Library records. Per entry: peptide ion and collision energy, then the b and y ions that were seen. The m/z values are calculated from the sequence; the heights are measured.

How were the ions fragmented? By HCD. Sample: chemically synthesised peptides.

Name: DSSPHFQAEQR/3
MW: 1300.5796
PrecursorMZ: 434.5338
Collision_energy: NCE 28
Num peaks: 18
175.119 5 y1
203.066 16 b2
216.614 1 y3++
252.132 2 y4++
290.098 1 b3
303.178 26 y2
389.696 2 y6++
432.220 13 y3
458.225 100 y7++
503.257 24 y4
506.752 70 y8++
524.210 1 b5
550.268 35 y9++
593.784 13 y10++
631.316 22 y5
778.384 45 y6
915.443 9 y7
1012.496 2 y8

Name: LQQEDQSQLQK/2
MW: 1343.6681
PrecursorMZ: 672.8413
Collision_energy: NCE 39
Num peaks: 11
147.113 35 y1
242.150 100 b2
275.171 32 y2
370.208 12 b3
388.255 47 y3
516.314 19 y4
603.346 37 y5
731.405 21 y6
846.432 29 y7
975.474 31 y8
1103.533 18 y9

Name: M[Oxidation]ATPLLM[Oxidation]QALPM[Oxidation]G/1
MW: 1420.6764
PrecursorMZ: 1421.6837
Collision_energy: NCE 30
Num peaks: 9
219.080 25 b2
320.127 100 y3
433.212 12 y4
530.264 20 b5
643.348 44 b6
790.384 13 b7
918.442 21 b8
989.479 57 b9
1102.563 30 y10

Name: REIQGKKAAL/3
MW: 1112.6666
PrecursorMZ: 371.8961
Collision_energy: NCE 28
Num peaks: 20
132.102 48 y1
203.139 8 y2
264.150 1 b4++
265.687 1 y5++
274.176 1 y3
286.151 100 b2
294.197 3 y6++
356.709 2 b6++
399.235 65 b3
402.271 20 y4
420.756 15 b7++
456.275 40 b8++
491.793 27 b9++
527.294 15 b4
530.366 5 y5
584.315 21 b5
587.388 15 y6
712.410 28 b6
715.446 1 y7
840.505 2 b7

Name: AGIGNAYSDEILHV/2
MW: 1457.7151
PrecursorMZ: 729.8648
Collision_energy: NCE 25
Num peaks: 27
242.150 15 b3
255.145 37 y2
299.171 16 b4
368.229 13 y3
413.214 15 b5
481.313 9 y4
484.251 23 b6
488.243 1 y8++
523.761 1 y9++
580.783 3 y10++
609.293 7 y11++
610.356 8 y5
647.315 7 b7
665.836 22 y12++
671.325 12 b13++
694.346 9 y13++
725.383 15 y6
734.347 2 b8
812.415 74 y7
849.374 3 b9
975.478 100 y8
978.416 3 b10
1046.515 38 y9
1091.500 4 b11
1160.558 21 y10
1204.584 4 b12
1217.580 43 y11

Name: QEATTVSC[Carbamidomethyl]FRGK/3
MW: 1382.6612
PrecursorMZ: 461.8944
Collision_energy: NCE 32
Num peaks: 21
147.113 3 y1
204.134 2 y2
254.156 1 y4++
258.108 3 b2
329.146 2 b3
334.171 8 y5++
360.235 4 y3
377.687 30 y6++
427.221 16 y7++
430.193 1 b4
477.745 17 y8++
507.304 18 y4
528.269 15 y9++
531.241 2 b5
563.787 10 y10++
619.285 3 b11++
667.334 25 y5
754.366 100 y6
853.435 17 y7
954.483 7 y8
1055.530 1 y9

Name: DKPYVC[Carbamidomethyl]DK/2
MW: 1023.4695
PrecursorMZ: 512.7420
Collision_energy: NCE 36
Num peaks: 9
147.113 33 y1
244.129 14 b2
261.123 53 y4++
262.140 17 y2
391.181 20 y6++
422.170 91 y3
521.239 64 y4
684.302 45 y5
781.355 100 y6

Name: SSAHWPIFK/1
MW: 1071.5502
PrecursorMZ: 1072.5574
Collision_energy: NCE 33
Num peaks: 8
294.181 32 y2
383.167 100 b4
407.265 4 y3
504.318 77 y4
569.247 83 b5
666.299 18 b6
690.397 29 y5
779.383 14 b7

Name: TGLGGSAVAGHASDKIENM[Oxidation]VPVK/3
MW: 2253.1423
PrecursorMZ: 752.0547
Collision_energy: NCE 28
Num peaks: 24
147.113 9 y1
159.076 18 b2
272.160 16 b3
329.182 10 b4
343.234 12 y3
386.203 3 b5
544.273 5 b7
655.328 6 b15++
673.853 5 y12++
703.381 6 y6
711.870 4 b16++
742.382 11 y13++
770.893 16 y14++
771.400 11 b10
806.412 30 y15++
832.423 9 y7
833.413 4 b18++
855.946 27 y16++
891.464 27 y17++
934.980 25 y18++
945.507 4 y8
963.491 38 y19++
992.002 100 y20++
1048.544 12 y21++

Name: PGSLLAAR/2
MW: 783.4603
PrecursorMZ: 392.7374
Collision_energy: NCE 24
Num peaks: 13
155.081 24 b2
175.119 6 y1
242.114 20 b3
246.156 5 y2
317.193 26 y3
355.198 11 b4
430.277 41 y4
468.282 8 b5
539.319 2 b6
543.361 17 y5
610.356 2 b7
630.393 49 y6
687.415 100 y7

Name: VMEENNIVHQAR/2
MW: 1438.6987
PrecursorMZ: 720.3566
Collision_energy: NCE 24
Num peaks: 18
175.119 10 y1
231.116 13 b2
246.156 16 y2
360.159 8 b3
374.215 39 y3
511.274 81 y4
540.781 38 y9++
605.302 100 y10++
610.342 70 y5
670.822 44 y11++
717.287 11 b6
723.426 13 y6
830.371 32 b7
837.469 15 y7
951.512 39 y8
1066.499 16 b9
1080.554 11 y9
1209.597 40 y10

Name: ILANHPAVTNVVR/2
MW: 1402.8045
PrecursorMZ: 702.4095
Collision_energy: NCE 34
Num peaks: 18
175.119 15 y1
227.175 11 b2
298.213 4 b3
412.255 2 b4
428.256 6 y8++
496.785 8 y9++
549.314 11 b5
553.807 3 y10++
588.346 5 y5
589.325 7 y11++
645.867 6 y12++
646.367 2 b6
687.415 4 y6
758.452 6 y7
855.505 100 y8
992.564 10 y9
1106.607 5 y10
1177.644 7 y11